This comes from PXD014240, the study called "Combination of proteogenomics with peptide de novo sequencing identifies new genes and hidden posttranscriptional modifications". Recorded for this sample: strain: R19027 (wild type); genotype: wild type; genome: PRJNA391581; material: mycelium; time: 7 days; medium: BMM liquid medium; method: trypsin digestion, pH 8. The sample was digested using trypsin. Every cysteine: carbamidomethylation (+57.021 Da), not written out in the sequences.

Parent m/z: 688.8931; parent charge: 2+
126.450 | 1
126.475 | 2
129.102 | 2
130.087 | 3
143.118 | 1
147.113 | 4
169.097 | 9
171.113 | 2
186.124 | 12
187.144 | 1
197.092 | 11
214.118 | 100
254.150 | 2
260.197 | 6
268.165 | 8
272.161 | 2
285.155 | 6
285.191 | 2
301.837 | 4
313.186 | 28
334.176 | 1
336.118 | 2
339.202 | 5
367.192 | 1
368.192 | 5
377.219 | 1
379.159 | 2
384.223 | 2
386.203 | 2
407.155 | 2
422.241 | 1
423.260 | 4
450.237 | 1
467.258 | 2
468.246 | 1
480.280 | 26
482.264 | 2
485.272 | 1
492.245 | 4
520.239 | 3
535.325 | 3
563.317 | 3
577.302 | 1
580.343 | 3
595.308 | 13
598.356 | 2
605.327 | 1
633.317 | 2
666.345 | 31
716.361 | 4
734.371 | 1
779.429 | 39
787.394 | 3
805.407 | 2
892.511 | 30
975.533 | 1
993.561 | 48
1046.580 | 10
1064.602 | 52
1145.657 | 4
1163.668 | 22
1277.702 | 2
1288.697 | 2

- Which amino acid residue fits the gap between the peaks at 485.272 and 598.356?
  For a gap of 113.084, the match is leucine or isoleucine (L/I), with residue mass 113.084.

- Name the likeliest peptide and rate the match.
  VNVATLIADGYLK
P(correct): 99%

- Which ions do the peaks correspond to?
  129.102 = y1-H2O; 130.087 = y1-NH3; 143.118 = int. VA-CO; 147.113 = y1; 171.113 = int. VA; 186.124 = a2; 197.092 = b2-NH3; 214.118 = b2; 254.150 = int. VAT-H2O; 260.197 = y2; 272.161 = int. VAT; 285.155 = int. NVA; 285.191 = a3; 313.186 = b3; 334.176 = int. GYL; 336.118 = int. DGY; 384.223 = b4; 386.203 = int. NVAT; 407.155 = int. ADGY; 423.260 = y3; 467.258 = b5-H2O; 468.246 = b5-NH3; 480.280 = y4; 485.272 = b5; 577.302 = y5-H2O; 580.343 = b6-H2O; 595.308 = y5; 598.356 = b6; 666.345 = y6; 779.429 = y7; 892.511 = y8; 993.561 = y9; 1046.580 = y10-H2O; 1064.602 = y10; 1145.657 = y11-H2O; 1163.668 = y11; 1277.702 = y12